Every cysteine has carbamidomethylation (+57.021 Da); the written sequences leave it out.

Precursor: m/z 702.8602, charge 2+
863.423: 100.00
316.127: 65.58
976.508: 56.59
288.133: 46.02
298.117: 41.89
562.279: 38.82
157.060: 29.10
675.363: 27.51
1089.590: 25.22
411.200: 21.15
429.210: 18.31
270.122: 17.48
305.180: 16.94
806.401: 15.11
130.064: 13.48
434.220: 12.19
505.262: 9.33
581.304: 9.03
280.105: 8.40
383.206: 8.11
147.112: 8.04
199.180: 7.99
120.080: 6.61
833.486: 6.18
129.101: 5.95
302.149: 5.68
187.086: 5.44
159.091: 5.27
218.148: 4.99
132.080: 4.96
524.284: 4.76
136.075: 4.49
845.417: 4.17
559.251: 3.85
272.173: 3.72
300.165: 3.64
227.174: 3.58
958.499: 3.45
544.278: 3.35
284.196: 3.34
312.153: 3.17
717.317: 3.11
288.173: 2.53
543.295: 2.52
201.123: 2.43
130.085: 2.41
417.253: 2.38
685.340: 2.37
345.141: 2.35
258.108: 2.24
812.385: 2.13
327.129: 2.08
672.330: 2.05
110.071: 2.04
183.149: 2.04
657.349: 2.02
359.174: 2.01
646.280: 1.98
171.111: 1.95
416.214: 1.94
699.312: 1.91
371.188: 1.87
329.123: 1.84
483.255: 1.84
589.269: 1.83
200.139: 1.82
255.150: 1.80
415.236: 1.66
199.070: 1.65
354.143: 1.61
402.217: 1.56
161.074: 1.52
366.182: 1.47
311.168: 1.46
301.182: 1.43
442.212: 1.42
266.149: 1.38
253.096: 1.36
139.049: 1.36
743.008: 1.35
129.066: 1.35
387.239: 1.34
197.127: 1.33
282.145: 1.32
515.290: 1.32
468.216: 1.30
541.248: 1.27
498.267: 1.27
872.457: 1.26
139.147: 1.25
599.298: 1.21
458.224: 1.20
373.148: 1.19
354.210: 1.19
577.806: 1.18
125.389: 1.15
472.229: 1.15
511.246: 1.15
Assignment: EWLLGMLGAESAK
Assignment confidence: 0.99
Modifications: none
Elemental formula: C63H101N15O19S
Theoretical neutral mass: 1403.7119 Da
Bonds covered: 11 of 12
Protein's organism: Homo sapiens
Annotation:
ion	m/z
y9	863.423
b2	316.127
y10	976.508
a2	288.133
b2-18	298.117
y6	562.279
y7	675.363
y11	1089.590
b3-18	411.200
b3	429.210
y3	305.180
y8	806.401
y4	434.220
y5	505.262
b5-18	581.304
y1	147.112
internal-LL-28	199.180
y1-18	129.101
internal-LGM	302.149
imm W	159.091
y2	218.148
b4-18	524.284
y9-18	845.417
internal-LL	227.174
y10-18	958.499
internal-LLG	284.196
y2-17	201.123
y1-17	130.085
internal-GAES	345.141
internal-GAE	258.108
y7-18	657.349
internal-GMLG	359.174
internal-LG	171.111
y4-18	416.214
internal-LGAE	371.188
y2-18	200.139
internal-LLGM	415.236
internal-GA	129.066

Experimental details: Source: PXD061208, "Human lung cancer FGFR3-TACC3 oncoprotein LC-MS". Sample origin: Homo sapiens. RIPA lysis, anti-FLAG M2 bead immunoprecipitation, FASP trypsin digestion; nanoLC (C18, 60 min gradient) on Orbitrap Exploris 480 with FAIMS (-40/-60 V), DDA HCD, label-free. The sample: strain: A549; material: cell lysate immunoprecipitate; extract: anti-FLAG immunoprecipitation. enzyme=trypsin. Acquired on Orbitrap Exploris 480 with HCD.